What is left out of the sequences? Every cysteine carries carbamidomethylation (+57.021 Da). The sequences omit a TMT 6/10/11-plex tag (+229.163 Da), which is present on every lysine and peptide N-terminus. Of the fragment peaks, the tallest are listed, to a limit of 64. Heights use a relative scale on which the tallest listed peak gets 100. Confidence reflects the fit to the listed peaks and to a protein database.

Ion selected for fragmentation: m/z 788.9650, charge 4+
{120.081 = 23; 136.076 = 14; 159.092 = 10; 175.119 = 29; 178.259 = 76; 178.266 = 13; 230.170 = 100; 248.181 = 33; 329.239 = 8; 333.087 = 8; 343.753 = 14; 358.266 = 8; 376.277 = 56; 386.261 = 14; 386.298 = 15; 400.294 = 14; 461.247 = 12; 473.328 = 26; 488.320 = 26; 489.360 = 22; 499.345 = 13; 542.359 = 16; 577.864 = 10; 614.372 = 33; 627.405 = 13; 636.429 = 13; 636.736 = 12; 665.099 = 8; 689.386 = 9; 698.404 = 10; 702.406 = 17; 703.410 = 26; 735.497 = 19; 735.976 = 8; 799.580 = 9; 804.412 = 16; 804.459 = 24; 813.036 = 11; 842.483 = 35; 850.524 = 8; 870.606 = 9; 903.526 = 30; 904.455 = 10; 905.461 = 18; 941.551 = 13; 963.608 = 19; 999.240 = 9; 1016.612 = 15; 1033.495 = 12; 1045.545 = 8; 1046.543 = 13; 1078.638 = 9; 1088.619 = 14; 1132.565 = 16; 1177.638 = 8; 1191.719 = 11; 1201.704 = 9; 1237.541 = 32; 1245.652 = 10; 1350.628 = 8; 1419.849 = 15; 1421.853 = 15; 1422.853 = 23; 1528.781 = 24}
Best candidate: VKIPEELKPWLVEDWDLVTR
Reliability: near certain, 99%
PTMs: only the fixed ones | Calculated mass: 3151.8254 Da | Cleavages seen: 11 of 19 | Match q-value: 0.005 | Observed mass: 3151.831 Da | Stretches of unproven order: P4-E6, L7-K8, P9-W10, D14-D16, L17-T19
Marked peaks:
175.119: y1
488.320: y4
904.455: y7
1033.495: y8
1132.565: y9
1245.652: y10
1528.781: y12
1177.638: y17 2+
329.239: b1
343.753: b2 2+
799.580: b3
400.294: b3 2+
577.864: b6 2+
813.036: b8 2+
542.359: b8 3+
636.736: b10 3+
159.092: immonium W
230.170: whole tag

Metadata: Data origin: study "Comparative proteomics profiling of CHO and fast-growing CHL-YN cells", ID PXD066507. The sample was prepared from Cricetulus griseus. Sample details: tmt channels: CHO-K1-IgG cells, CHL-YN-IgG cells, lung tissue (triplicates); fraction: 12. Enzymatic digestion was performed using trypsin. These are HCD spectra acquired on Orbitrap Fusion Lumos.